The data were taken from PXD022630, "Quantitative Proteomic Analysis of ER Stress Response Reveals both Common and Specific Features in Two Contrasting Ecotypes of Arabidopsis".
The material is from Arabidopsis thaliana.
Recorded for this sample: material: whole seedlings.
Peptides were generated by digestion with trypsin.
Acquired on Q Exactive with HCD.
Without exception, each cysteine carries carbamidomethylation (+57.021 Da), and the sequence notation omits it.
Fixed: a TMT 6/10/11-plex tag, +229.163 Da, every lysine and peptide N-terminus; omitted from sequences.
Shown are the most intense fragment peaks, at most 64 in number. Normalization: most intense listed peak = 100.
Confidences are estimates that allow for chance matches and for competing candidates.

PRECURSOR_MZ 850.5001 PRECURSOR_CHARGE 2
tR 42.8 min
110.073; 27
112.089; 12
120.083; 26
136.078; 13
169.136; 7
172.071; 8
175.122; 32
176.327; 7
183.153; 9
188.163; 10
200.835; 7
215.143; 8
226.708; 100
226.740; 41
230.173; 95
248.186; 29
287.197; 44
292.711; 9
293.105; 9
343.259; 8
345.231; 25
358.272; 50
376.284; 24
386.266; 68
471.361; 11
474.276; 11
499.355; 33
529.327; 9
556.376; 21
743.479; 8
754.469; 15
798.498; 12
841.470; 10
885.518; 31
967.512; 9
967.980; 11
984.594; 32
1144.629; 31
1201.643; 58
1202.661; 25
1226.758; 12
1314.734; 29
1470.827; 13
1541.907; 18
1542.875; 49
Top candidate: GVIGPTMVIEELGR
Conf.: 99%
Modifications: only the fixed ones
Chemical formula: C72[13C]4H131N18[15N]O22S
Monoisotopic mass: 1698.9541 Da
Cleavages seen: 9 of 13
Measured neutral mass: 1698.986 Da
Order taken from the database: P5-M7, I9-E10, L12-G13
Fragment ions: [(112.09, "immonium R-NH3"), (175.12, "y1"), (230.17, "whole tag"), (287.20, "b1"), (345.23, "y3"), (358.27, "a2"), (386.27, "b2"), (471.36, "a3"), (474.28, "y4"), (499.36, "b3"), (556.38, "b4"), (885.52, "b7"), (984.59, "b8"), (1144.63, "y10"), (1201.64, "y11"), (1202.66, "y11 isotope"), (1314.73, "y12")]